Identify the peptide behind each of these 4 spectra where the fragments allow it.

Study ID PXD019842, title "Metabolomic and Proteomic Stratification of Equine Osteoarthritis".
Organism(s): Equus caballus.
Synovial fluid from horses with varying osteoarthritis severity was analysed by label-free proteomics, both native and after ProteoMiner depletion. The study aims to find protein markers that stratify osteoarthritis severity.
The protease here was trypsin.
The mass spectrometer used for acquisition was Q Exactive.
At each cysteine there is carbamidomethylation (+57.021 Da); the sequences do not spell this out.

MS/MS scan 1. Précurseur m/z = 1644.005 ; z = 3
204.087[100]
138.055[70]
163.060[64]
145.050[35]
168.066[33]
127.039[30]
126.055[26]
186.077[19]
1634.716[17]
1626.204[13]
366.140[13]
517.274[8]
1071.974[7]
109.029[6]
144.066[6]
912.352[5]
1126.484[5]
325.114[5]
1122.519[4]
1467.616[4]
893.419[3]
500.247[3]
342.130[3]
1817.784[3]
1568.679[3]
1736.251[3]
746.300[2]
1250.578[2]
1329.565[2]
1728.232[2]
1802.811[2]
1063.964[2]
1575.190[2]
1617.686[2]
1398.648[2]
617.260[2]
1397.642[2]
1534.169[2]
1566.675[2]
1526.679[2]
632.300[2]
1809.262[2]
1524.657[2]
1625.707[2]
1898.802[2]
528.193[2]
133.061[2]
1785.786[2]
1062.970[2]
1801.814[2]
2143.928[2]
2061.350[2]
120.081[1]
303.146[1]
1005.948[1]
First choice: YRCN[Glycan:HexNAc2Hex9]DTIPEDFQEFQTQNFDRLDN, probability 90%
Fragment matches:
  133.06 y1
  517.27 y4
  632.30 y5
  893.42 y7
  1122.52 y9
  1250.58 y10
  1397.64 y11
  1526.68 y12
  1801.81 y14
  1071.97 y17 2+
  500.25 y4-NH3
  1062.97 y17-H2O 2+
  303.15 b2-NH3
  138.06 ox HexNAc fragment
  144.07 ox HexNAc fragment
  168.07 ox HexNAc-2H2O
  186.08 ox HexNAc-H2O
  204.09 ox HexNAc
  366.14 ox HexHexNAc
  528.19 ox Hex2HexNAc
  1634.72 Y1 2+
  1736.25 Y2 2+
  342.13 PED internal
  617.26 PEDFQ internal
  746.30 PEDFQE internal
  120.08 Imm-F
  1398.65 y11 13C
  1802.81 y14 13C

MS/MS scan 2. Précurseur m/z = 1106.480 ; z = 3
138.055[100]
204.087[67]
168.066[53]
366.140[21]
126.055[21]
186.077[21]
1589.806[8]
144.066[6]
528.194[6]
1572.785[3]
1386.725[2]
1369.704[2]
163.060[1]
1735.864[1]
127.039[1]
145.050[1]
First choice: unidentified

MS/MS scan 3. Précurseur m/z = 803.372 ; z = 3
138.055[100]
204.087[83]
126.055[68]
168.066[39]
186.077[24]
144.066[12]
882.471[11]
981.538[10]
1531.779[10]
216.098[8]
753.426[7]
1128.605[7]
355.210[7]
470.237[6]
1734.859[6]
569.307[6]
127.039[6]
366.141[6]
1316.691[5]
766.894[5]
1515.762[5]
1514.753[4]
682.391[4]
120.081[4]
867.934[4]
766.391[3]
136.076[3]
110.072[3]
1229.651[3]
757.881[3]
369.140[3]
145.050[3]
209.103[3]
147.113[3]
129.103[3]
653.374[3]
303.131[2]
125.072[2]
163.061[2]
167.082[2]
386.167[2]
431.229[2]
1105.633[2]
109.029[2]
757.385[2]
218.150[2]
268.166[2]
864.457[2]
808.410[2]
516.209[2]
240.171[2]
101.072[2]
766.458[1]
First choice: TNSTFVEALVDHAK with an N-glycan of about 876 Da, composition not settled, probability 90%
Fragment matches:
  147.11 y1
  218.15 y2
  355.21 y3
  470.24 y4
  569.31 y5
  682.39 y6
  753.43 y7
  882.47 y8
  981.54 y9
  1128.61 y10
  1229.65 y11
  1316.69 y12
  216.10 b2
  303.13 b3
  129.10 y1-H2O
  864.46 y8-H2O
  386.17 b4-H2O
  138.06 ox HexNAc fragment
  144.07 ox HexNAc fragment
  168.07 ox HexNAc-2H2O
  186.08 ox HexNAc-H2O
  204.09 ox HexNAc
  366.14 ox HexHexNAc
  766.39 Y0 2+
  867.93 Y1 2+
  1531.78 Y0
  1734.86 Y1
  209.10 HA internal
  110.07 Imm-H
  120.08 Imm-F
  766.89 Y0 2+ 13C

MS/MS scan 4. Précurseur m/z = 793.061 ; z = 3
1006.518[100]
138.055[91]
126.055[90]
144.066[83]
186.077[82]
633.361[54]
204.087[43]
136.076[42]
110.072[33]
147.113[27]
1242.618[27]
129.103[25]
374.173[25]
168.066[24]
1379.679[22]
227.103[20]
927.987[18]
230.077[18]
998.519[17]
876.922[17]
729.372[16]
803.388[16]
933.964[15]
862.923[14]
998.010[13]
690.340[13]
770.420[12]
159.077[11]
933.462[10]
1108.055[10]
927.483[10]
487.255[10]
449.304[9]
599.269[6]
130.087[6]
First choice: ASPTRPSSMVVEHPEFLK, carrying O-linked sugar of composition HexNAc1Hex1 (+365.132 Da) at an undetermined site, probability 90%
Fragment matches:
  147.11 y1
  633.36 y5
  770.42 y6
  927.48 y16 2+
  159.08 b2
  1242.62 b12
  1379.68 b13
  690.34 b13 2+
  803.39 b15 2+
  876.92 b16 2+
  933.46 b17 2+
  129.10 y1-H2O
  130.09 y1-NH3
  138.06 ox HexNAc fragment
  144.07 ox HexNAc fragment
  168.07 ox HexNAc-2H2O
  186.08 ox HexNAc-H2O
  204.09 ox HexNAc
  1006.52 Y0 2+
  1108.06 Y1 2+
  227.10 PE internal
  374.17 PEF internal
  487.26 PEFL internal
  110.07 Imm-H
  927.99 y16 2+ 13C
  933.96 b17 2+ 13C